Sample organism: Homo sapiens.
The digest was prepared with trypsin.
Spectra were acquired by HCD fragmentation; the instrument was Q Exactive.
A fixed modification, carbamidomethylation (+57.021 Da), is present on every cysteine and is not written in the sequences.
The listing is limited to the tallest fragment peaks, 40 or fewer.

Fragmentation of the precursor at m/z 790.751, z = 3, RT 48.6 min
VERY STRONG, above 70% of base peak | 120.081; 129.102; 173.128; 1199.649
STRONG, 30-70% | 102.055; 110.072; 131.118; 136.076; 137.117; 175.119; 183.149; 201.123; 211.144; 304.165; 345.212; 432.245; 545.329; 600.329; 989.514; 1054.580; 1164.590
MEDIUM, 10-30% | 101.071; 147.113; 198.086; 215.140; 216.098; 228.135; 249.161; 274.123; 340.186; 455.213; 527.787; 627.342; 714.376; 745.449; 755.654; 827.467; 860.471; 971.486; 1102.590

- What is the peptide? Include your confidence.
    TVKQEQINTEPLEDTVLSPTK (firm, 99%)

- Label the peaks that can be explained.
  immonium Q 101.07, immonium E 102.06, y1-H2O 129.10, y1 147.11, a2 173.13, PL-CO internal 183.15, NT-H2O internal 198.09, b2 201.12, PL internal 211.14, NT internal 216.10, IN internal 228.14, EPL internal 340.19, y3 345.21, y4 432.25, PLED internal 455.21, y5 545.33, y11^2 600.33, b6 714.38, y7 745.45, b7 827.47, y8 860.47, y9 989.51, y10 1102.59, y11 1199.65

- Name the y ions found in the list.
  y1, y3, y4, y5, y7, y8, y9, y10 and y11.

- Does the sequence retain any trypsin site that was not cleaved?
  1: after K3.

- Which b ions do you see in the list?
  b2, b6 and b7.